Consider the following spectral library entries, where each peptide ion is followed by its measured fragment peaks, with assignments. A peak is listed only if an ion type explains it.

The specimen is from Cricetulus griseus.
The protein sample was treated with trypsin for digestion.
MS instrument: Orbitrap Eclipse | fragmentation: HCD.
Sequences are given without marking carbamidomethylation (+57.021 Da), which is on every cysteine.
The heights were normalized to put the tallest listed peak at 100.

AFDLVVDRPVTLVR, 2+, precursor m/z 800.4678
158.092: 3 [y_1-NH3]
169.134: 3 [int PV-CO]
175.119: 45 [y_1]
185.165: 4 [int LV-CO]
187.145: 4 [int TL-CO]
191.118: 8 [a_2]
197.129: 5 [int PV]
201.124: 6 [int VT]
213.160: 4 [int LV]
215.139: 6 [int TL]
219.113: 5 [b_2]
257.161: 4 [y_2-NH3]
263.103: 3 [int FD]
274.188: 3 [y_2]
328.187: 3 [int DLV]
334.140: 28 [b_3]
419.230: 7 [a_4]
420.775: 100 [y_7++]
447.224: 14 [b_4]
518.298: 4 [a_5]
546.294: 13 [b_5]
633.899: 100 [y_11++]
684.441: 18 [y_6]
691.412: 5 [y_12++]
760.393: 5 [b_7]
791.456: 13 [precursor-H2O++]
791.959: 14 [precursor-NH3++]
823.514: 4 [y_7-NH3]
840.544: 9 [y_7]
938.543: 16 [y_8-NH3]
1037.610: 30 [y_9-NH3]
1136.680: 11 [y_10-NH3]
1326.743: 5 [b_12]
1364.789: 3 [y_12-NH3]
1397.815: 7 [a_13]
1425.810: 17 [b_13]
How sure: confident, 99%

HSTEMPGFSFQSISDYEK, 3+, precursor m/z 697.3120
173.129: 7 [int SI-CO]
198.088: 4 [int QS-H2O]
201.124: 7 [int SI]
207.113: 17 [int FS-CO]
216.098: 5 [int QS]
217.098: 4 [int FS-H2O]
225.099: 9 [b_2]
235.108: 10 [int FS]
258.146: 7 [y_2-H2O]
276.135: 11 [int FQ]
276.156: 9 [y_2]
363.167: 6 [int SFQ]
366.130: 4 [int SDY]
370.656: 6 [b_7++]
389.183: 9 [int PGFS]
437.179: 6 [b_4-H2O]
439.219: 15 [y_3]
444.190: 4 [b_8++]
455.189: 19 [b_4]
476.225: 12 [y_8-H2O++]
478.701: 12 [b_9-H2O++]
487.706: 9 [b_9++]
495.172: 4 [int SDYE]
510.232: 9 [int FSFQ]
554.247: 15 [y_4]
558.235: 11 [a_5]
568.220: 10 [b_5-H2O]
586.230: 94 [b_5]
641.278: 56 [y_5]
659.781: 4 [b_12-H2O++]
664.310: 9 [int PGFSFQ]
722.293: 5 [b_7-H2O]
740.304: 62 [b_7]
752.853: 8 [y_13++]
754.362: 32 [y_6]
823.384: 6 [y_7-H2O]
841.394: 100 [y_7]
859.378: 7 [a_8]
869.361: 6 [b_8-H2O]
887.372: 34 [b_8]
951.448: 12 [y_8-H2O]
952.428: 41 [y_8-NH3]
956.394: 43 [b_9-H2O]
969.453: 39 [y_8]
974.404: 37 [b_9]
1098.515: 4 [y_9-H2O]
1103.465: 6 [b_10-H2O]
1116.521: 26 [y_9]
1121.472: 11 [b_10]
1185.540: 5 [y_10-H2O]
1186.529: 5 [y_10-NH3]
1203.553: 26 [y_10]
1249.530: 4 [b_11]
1318.556: 7 [b_12-H2O]
1407.648: 4 [y_12]
How sure: confident, 99%

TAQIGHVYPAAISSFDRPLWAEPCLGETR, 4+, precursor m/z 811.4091
159.092: 16 [immonium W]
169.097: 6 [int PA]
173.092: 4 [b_2]
173.128: 5 [int IS-CO]
175.119: 14 [y_1]
201.124: 9 [int IS]
230.096: 5 [int PC-CO]
240.135: 8 [int PAA]
242.150: 4 [int QI]
258.091: 8 [int PC]
276.167: 14 [y_2]
301.151: 4 [b_3]
353.219: 3 [int PAAI]
371.174: 4 [int PCL]
416.704: 65 [y_7++]
435.727: 6 [b_8++]
462.232: 23 [y_4]
484.253: 5 [b_9++]
519.774: 15 [b_10++]
555.293: 21 [b_11++]
575.317: 17 [y_5]
608.318: 7 [b_6]
611.832: 6 [b_12++]
646.346: 5 [b_13-H2O++]
655.351: 6 [b_13++]
707.385: 18 [b_7]
735.348: 17 [y_6]
784.387: 4 [y_13-NH3++]
792.905: 9 [y_13++]
793.409: 10 [y_13++ 13C]
832.402: 100 [y_7]
850.420: 9 [y_14++]
870.450: 35 [b_8]
923.954: 19 [y_15++]
961.445: 9 [y_8]
967.469: 36 [y_16++]
1001.979: 7 [y_17-H2O++]
1002.482: 12 [y_17-H2O++ 13C]
1010.986: 93 [y_17++]
1013.037: 26 [b_19++]
1032.484: 8 [y_9]
1038.540: 16 [b_10]
1067.527: 22 [y_18++]
1081.577: 4 [a_11]
1103.046: 12 [y_19++]
1103.549: 19 [y_19++ 13C]
1106.075: 14 [b_20++]
1109.579: 58 [b_11]
1138.560: 4 [y_20++]
1141.596: 16 [b_21++]
1187.090: 8 [y_21++]
1206.116: 34 [b_22++]
1222.655: 7 [b_12]
How sure: confident, 99%

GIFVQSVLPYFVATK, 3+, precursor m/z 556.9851
143.118: 39 [a_2]
147.113: 9 [y_1]
171.113: 15 [b_2]
183.149: 2 [int LP-CO]
187.108: 2 [int SV]
198.087: 3 [int QS-H2O]
201.123: 2 [y_4-NH3++]
211.144: 3 [int LP]
216.098: 4 [int QS]
219.149: 11 [int FV-CO]
228.134: 5 [int VQ]
230.150: 3 [y_2-H2O]
233.128: 12 [int PY-CO]
233.165: 2 [int IF-CO]
247.144: 9 [int FV]
248.160: 14 [y_2]
261.124: 11 [int PY]
261.159: 2 [int IF]
297.156: 8 [int VQS-H2O]
315.166: 4 [int VQS]
318.181: 14 [b_3]
319.198: 10 [y_3]
375.203: 9 [int FVQ]
389.255: 2 [a_4]
408.192: 11 [int PYF]
410.208: 2 [int YFV]
413.230: 51 [y_7++]
417.250: 6 [b_4]
418.266: 13 [y_4]
428.253: 2 [int QSVL]
462.235: 5 [int FVQS]
469.771: 4 [y_8++]
507.261: 8 [int PYFV]
545.308: 3 [b_5]
565.336: 23 [y_5]
578.298: 10 [int PYFVA]
614.331: 7 [b_6-H2O]
617.846: 4 [y_11-H2O++]
632.341: 9 [b_6]
679.346: 3 [int PYFVAT]
713.397: 6 [b_7-H2O]
728.398: 19 [y_6]
731.411: 5 [b_7]
807.443: 5 [y_7-H2O]
825.451: 100 [y_7]
938.536: 18 [y_8]
1037.605: 3 [y_9]
1038.605: 3 [y_9 13C]
1124.636: 10 [y_10]
How sure: confident, 99%

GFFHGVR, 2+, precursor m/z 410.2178
110.072: 45 [immonium H]
112.087: 4 [immonium R-NH3]
120.081: 100 [immonium F]
129.103: 52 [int GV-CO]
157.098: 5 [int GV]
158.093: 10 [y_1-NH3]
175.119: 44 [y_1]
177.103: 68 [a_2]
195.088: 5 [int HG]
205.098: 17 [b_2]
234.638: 80 [y_4++]
257.140: 8 [int FH-CO]
257.162: 3 [y_2-NH3]
274.188: 7 [y_2]
285.135: 15 [int FH]
308.173: 38 [y_5++]
314.183: 4 [y_3-NH3]
331.210: 70 [y_3]
342.157: 3 [int FHG]
381.707: 8 [y_6++]
451.242: 7 [y_4-NH3]
468.269: 84 [y_4]
598.312: 4 [y_5-NH3]
615.338: 60 [y_5]
How sure: confident, 99%